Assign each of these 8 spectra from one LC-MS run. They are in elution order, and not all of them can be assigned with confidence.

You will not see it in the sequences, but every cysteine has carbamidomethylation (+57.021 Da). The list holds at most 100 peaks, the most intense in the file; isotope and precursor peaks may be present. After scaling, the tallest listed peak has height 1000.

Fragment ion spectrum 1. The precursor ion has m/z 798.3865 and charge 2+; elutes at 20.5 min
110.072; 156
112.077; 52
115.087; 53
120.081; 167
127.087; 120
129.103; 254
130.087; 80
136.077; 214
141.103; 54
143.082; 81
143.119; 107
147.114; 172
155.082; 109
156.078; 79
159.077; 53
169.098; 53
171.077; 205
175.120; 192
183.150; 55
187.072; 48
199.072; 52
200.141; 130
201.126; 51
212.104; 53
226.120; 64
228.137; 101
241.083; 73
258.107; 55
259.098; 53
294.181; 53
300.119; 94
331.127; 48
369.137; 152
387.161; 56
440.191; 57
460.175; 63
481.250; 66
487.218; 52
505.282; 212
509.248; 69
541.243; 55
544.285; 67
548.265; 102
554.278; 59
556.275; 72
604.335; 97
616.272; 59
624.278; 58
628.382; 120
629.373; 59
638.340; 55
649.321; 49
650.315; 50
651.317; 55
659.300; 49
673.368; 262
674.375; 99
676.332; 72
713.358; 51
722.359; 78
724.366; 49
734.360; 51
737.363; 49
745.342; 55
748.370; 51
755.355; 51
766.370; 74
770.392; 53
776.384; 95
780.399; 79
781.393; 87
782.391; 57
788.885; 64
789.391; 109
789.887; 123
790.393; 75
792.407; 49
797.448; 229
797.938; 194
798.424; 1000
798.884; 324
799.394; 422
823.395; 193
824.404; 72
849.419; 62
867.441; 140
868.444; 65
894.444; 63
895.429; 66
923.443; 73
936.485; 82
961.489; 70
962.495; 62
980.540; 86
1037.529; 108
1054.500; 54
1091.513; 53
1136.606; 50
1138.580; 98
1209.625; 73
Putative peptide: EEQATTIFQSEQGK (confidence 0.99)
PTMs: none
Intensity explained: 21%
Bonds covered: 9 of 13
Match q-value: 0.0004
Source protein: Solute carrier family 12 member 3 (SLC12A3, P55017)
Position in protein: 815-828
Organism: Homo sapiens
Fragment annotation: 120.081 Imm-F, 129.103 y1-H2O, 130.087 y1-NH3, 147.114 y1, 241.083 b2-H2O, 259.098 b2, 369.137 b3-H2O, 548.265 y5, 659.300 y6-NH3, 676.332 y6, 755.355 b7-H2O, 789.391 parent-H2O++, 789.887 parent-H2O++ isotope, 790.393 parent-H2O++ 2nd isotope, 823.395 y7, 824.404 y7 isotope, 936.485 y8, 1037.529 y9, 1138.580 y10, 1209.625 y11

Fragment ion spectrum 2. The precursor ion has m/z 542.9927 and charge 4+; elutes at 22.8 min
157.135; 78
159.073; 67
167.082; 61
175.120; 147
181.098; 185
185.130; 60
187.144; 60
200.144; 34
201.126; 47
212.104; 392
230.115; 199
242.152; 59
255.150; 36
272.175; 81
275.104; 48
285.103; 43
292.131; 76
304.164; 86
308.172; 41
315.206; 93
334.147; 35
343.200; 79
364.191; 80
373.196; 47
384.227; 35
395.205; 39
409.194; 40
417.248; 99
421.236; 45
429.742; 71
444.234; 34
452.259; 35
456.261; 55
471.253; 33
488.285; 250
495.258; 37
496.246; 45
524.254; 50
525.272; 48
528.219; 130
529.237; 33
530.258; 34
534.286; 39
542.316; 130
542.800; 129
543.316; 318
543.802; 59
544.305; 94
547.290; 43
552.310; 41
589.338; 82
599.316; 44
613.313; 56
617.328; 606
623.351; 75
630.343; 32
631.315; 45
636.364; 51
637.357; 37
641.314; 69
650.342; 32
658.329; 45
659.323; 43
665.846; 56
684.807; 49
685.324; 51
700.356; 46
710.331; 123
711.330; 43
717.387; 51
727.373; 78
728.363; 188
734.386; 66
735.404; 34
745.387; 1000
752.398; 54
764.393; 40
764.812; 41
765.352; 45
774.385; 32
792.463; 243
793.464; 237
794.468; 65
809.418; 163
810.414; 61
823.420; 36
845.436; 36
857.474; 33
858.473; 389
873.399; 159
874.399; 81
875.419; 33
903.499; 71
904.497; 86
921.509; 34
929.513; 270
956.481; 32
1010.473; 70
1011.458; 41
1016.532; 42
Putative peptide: M(+15.99)HSVGICGSDVHYWEYGR (confidence 0.90)
PTMs: oxidation on M1
Intensity explained: 11%
Bonds covered: 10 of 17
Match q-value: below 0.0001
Source protein: Sorbitol dehydrogenase (SORD, Q00796)
Position in protein: 39-56
Organism: Homo sapiens
Fragment annotation: 175.120 y1, 285.103 b2, 395.205 y3, 524.254 y4, 528.219 b5, 613.313 a6, 641.314 b6, 684.807 y11++, 710.331 y5, 711.330 y5 isotope, 764.812 y12++, 873.399 y6, 874.399 y6 isotope, 1011.458 y17++

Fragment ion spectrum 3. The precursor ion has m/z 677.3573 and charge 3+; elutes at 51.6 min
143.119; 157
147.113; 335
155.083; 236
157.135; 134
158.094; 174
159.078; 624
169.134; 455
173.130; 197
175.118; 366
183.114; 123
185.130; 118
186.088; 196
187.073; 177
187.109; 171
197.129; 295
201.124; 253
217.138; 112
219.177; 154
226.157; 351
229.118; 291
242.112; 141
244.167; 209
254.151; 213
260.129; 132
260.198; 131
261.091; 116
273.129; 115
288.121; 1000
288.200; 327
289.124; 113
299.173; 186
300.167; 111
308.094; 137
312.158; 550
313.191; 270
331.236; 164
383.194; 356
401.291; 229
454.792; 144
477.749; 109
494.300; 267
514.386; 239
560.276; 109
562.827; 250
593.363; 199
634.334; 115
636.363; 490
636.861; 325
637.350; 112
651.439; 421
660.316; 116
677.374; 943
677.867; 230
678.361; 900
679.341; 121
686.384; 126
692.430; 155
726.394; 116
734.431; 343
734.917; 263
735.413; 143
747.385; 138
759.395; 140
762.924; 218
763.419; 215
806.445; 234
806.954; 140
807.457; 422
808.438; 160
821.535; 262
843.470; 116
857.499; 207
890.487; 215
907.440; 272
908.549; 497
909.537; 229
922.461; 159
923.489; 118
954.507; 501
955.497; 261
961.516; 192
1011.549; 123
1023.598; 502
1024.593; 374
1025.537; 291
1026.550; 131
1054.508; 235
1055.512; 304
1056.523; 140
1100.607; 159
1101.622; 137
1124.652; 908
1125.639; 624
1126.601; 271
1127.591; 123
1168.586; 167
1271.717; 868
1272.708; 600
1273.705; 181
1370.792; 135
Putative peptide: TGEMSGPVFTDSGIHIILR (confidence 0.99)
PTMs: none
Intensity explained: 34%
Bonds covered: 15 of 18
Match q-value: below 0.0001
Source protein: Peptidyl-prolyl cis-trans isomerase NIMA-interacting 1 (PIN1, Q13526)
Position in protein: 143-161
Organism: Homo sapiens
Fragment annotation: 158.094 y1-NH3, 159.078 b2, 175.118 y1, 254.151 int(GPV), 260.129 a3, 288.121 b3, 288.200 y2, 289.124 b3 isotope, 401.291 y3, 454.792 y8++, 560.276 int(PVFTD), 562.827 y10++, 636.363 y11++, 636.861 y11++ isotope, 651.439 y5, 734.431 y13++, 762.924 y14++, 763.419 y14++ isotope, 806.445 y15++, 806.954 y15++ isotope, 821.535 y7, 1023.598 y9, 1024.593 y9 isotope, 1124.652 y10, 1271.717 y11, 1370.792 y12

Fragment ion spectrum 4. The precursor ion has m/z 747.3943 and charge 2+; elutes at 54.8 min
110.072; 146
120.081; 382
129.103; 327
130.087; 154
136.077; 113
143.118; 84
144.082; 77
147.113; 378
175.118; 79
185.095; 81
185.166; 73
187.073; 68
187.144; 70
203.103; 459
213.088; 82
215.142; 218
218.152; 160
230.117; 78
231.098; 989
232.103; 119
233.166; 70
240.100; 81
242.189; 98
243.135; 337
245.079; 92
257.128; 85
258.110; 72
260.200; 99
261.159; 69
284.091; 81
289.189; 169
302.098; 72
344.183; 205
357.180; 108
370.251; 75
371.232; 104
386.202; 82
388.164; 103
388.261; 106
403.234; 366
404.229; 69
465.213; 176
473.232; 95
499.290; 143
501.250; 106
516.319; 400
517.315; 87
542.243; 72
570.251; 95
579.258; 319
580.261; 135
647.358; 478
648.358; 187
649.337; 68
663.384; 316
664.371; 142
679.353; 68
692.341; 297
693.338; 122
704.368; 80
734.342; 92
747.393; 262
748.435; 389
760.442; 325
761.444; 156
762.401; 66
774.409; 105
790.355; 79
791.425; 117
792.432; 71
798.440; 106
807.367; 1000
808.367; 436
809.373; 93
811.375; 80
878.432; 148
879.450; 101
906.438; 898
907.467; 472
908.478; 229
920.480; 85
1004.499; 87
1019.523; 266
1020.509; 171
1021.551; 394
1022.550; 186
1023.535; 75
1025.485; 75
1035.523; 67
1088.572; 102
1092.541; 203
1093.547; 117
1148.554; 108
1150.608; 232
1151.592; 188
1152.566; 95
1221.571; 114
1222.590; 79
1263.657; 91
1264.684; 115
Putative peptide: TELENFIMQQIK (confidence 0.99)
PTMs: none
Intensity explained: 38%
Bonds covered: 9 of 11
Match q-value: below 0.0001
Source protein: UDP-glucuronosyltransferase 2B7 (UGT2B7, P16662)
Position in protein: 84-95
Organism: Homo sapiens
Fragment annotation: 120.081 Imm-F, 129.103 y1-H2O, 130.087 y1-NH3, 147.113 y1, 203.103 a2, 213.088 b2-H2O, 231.098 b2, 232.103 b2 isotope, 242.189 y2-H2O, 260.200 y2, 344.183 b3, 357.180 int(LEN), 371.232 y3-NH3, 388.164 int(MQQ), 388.261 y3, 473.232 b4, 499.290 y4-NH3, 501.250 int(IMQQ), 516.319 y4, 570.251 b5-NH3, 647.358 y5, 648.358 y5 isotope, 734.342 b6, 747.393 parent++, 760.442 y6, 761.444 y6 isotope, 1021.551 y8, 1022.550 y8 isotope, 1150.608 y9, 1263.657 y10

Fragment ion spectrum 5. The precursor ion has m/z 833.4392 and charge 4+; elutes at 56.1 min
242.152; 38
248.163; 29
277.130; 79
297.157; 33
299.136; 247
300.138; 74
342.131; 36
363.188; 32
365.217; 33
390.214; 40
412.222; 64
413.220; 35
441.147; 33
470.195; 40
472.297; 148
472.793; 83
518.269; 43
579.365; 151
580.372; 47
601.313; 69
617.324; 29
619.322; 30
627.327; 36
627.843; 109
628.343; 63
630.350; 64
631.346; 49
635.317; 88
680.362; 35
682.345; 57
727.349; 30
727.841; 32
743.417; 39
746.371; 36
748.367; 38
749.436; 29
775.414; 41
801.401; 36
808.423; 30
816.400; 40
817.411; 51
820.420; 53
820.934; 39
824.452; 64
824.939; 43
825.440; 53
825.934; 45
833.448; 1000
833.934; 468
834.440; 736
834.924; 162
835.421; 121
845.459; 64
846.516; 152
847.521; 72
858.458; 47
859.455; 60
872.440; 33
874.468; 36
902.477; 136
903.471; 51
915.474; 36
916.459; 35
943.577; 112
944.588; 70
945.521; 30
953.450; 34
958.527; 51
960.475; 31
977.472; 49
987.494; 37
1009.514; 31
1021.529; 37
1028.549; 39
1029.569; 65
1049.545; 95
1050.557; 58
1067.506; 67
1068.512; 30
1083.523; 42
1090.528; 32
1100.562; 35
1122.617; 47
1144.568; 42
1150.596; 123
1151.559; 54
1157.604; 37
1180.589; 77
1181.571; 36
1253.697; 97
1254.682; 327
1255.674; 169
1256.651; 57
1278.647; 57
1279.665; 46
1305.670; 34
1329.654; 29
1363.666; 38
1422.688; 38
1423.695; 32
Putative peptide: VQEDEAPPRPPLPELYSPEDQPPAVPPLPR (confidence 0.60)
Fragment annotation: 472.297 y9++, 579.365 y5, 580.372 y5 isotope, 846.516 y8, 847.521 y8 isotope, 916.459 b16++, 943.577 y9, 944.588 y9 isotope, 1049.545 y19-NH3++

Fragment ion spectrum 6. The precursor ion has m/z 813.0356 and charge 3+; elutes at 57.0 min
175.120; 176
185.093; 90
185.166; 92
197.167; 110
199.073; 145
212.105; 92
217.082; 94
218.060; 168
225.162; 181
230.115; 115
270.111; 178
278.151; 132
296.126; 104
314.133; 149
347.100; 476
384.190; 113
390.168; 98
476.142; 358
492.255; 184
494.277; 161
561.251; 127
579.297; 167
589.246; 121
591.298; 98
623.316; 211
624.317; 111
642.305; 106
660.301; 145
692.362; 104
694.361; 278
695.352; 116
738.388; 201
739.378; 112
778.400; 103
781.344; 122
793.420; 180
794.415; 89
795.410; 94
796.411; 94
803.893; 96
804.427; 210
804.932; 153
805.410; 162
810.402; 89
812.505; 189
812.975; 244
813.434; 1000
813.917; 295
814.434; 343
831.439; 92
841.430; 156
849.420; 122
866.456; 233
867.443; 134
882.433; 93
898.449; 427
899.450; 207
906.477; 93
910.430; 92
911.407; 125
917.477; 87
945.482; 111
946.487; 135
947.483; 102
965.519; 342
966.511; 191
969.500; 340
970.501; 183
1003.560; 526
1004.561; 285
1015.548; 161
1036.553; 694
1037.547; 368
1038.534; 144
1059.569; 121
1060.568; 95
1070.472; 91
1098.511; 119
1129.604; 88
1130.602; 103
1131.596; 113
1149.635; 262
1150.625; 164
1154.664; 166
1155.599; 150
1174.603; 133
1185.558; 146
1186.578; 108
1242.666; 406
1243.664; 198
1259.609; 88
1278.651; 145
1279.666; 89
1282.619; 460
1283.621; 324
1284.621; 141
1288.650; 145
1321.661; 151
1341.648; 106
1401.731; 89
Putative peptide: DTASPYEMM(+15.99)LPSEAGFAEYVGR (confidence 0.50); DTASPYEM(+15.99)MLPSEAGFAEYVGR (confidence 0.45)
Same sequence; the site is what is uncertain.
Source protein: Thiosulfate sulfurtransferase (TST, Q16762)
Position in protein: 66-87
Organism: Homo sapiens
Fragment annotation, taking the likeliest candidate: 175.120 y1, 199.073 b2-H2O, 217.082 b2, 270.111 b3-H2O, 494.277 y4, 623.316 y5, 624.317 y5 isotope, 694.361 y6, 841.430 y7, 898.449 y8, 899.450 y8 isotope, 969.500 y9, 970.501 y9 isotope, 1098.511 y10, 1185.558 y11, 1282.619 y12, 1283.621 y12 isotope, 1284.621 y12 2nd isotope
Probably mixed in: CGEEIAVQFVDMVK/2 at m/z 812.90, with 218.060 b2, 492.255 y4, 738.388 y6, 866.456 y7, 965.519 y8, 1036.553 y9, 1149.635 y10

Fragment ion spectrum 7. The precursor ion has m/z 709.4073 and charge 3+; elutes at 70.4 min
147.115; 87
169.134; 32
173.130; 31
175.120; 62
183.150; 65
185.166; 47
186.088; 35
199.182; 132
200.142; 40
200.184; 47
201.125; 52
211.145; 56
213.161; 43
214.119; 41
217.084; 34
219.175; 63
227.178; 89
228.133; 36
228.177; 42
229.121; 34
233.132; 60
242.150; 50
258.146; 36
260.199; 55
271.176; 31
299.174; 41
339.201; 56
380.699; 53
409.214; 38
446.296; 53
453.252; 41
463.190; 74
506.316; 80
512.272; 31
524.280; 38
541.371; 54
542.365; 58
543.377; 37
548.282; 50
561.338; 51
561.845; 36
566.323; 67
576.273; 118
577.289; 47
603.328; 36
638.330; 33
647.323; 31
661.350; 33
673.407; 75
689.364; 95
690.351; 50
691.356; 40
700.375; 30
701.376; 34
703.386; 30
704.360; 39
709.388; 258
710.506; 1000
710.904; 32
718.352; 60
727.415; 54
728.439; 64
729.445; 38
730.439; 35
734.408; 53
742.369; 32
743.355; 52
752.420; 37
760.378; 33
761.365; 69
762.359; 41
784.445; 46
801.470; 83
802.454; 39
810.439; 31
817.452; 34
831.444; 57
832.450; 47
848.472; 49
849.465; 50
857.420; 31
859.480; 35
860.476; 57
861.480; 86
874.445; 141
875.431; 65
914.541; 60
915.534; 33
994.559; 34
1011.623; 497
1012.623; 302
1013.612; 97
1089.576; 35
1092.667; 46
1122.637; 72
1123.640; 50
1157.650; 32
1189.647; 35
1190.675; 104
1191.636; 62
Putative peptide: M(+15.99)ISDLIAGGIQPLQNLSVLK (confidence 0.99)
PTMs: oxidation on M1
Intensity explained: 33%
Bonds covered: 10 of 19
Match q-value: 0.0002
Source protein: Maleylacetoacetate isomerase (GSTZ1, O43708)
Position in protein: 101-120
Organism: Homo sapiens
Fragment annotation: 147.115 y1, 186.088 int(AGG), 233.132 a2, 242.150 int(IAG), 260.199 y2, 299.174 int(GIQ), 446.296 y4, 453.252 int(PLQN), 463.190 b4, 506.316 y9++, 512.272 b5-CH4SO, 541.371 y5-H2O, 542.365 y5-NH3, 561.338 y10-H2O++, 561.845 y10-H2O++ isotope, 576.273 b5, 689.364 b6, 703.386 parent-H2O+++, 742.369 b7-H2O, 760.378 b7, 784.445 y7-NH3, 801.470 y7, 810.439 b9-CH4SO, 874.445 b9, 1011.623 y9, 1012.623 y9 isotope, 1122.637 y10-NH3, 1123.640 y10-NH3 isotope

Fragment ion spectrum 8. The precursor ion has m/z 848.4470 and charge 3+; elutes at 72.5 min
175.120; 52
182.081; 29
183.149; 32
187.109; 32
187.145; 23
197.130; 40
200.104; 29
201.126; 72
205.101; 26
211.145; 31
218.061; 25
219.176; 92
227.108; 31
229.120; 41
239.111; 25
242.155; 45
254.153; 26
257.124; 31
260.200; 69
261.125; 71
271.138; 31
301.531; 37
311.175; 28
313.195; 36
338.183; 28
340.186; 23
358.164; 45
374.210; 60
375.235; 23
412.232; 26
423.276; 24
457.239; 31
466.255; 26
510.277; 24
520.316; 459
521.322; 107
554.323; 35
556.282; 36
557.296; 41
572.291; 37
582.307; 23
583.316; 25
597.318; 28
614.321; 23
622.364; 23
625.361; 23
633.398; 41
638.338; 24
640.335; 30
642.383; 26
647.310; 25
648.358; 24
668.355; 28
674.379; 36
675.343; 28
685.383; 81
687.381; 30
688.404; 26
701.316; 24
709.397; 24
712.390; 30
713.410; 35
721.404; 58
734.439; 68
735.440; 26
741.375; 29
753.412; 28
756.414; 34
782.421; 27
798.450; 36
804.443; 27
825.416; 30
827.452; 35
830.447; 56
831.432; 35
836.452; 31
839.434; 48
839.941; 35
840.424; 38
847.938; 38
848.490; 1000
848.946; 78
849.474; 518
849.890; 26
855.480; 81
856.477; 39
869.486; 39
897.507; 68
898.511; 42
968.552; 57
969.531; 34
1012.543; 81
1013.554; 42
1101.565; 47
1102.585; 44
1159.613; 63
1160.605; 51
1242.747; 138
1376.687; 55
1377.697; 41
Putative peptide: IGIAAQMLGLAQGCFDYTIPYIK (confidence 0.99)
PTMs: only the fixed ones
Intensity explained: 28%
Bonds covered: 13 of 22
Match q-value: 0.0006
Source protein: Short/branched chain specific acyl-CoA dehydrogenase, mitochondrial (ACADSB, P45954)
Position in protein: 295-317
Organism: Homo sapiens
Fragment annotation: 257.124 int(AQG), 260.200 y2, 374.210 int(IPY), 520.316 y4, 521.322 y4 isotope, 554.323 b6, 633.398 y5, 668.355 b7-NH3, 685.383 b7, 734.439 y6, 735.440 y6 isotope, 798.450 b8, 855.480 b9, 856.477 b9 isotope, 897.507 y7, 898.511 y7 isotope, 968.552 b10, 1012.543 y8, 1013.554 y8 isotope, 1159.613 y9, 1376.687 y11, 1377.697 y11 isotope

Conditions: The sample is from Homo sapiens. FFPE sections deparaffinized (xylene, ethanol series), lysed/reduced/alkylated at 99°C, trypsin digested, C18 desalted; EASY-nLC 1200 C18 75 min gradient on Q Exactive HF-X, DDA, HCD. Conditions of this sample: material: kidney biopsy, formalin-fixed paraffin-embedded; clinical group: focal segmental glomerulosclerosis (children). Enzymatic digestion was performed using trypsin. The technique used to fragment the peptides was HCD.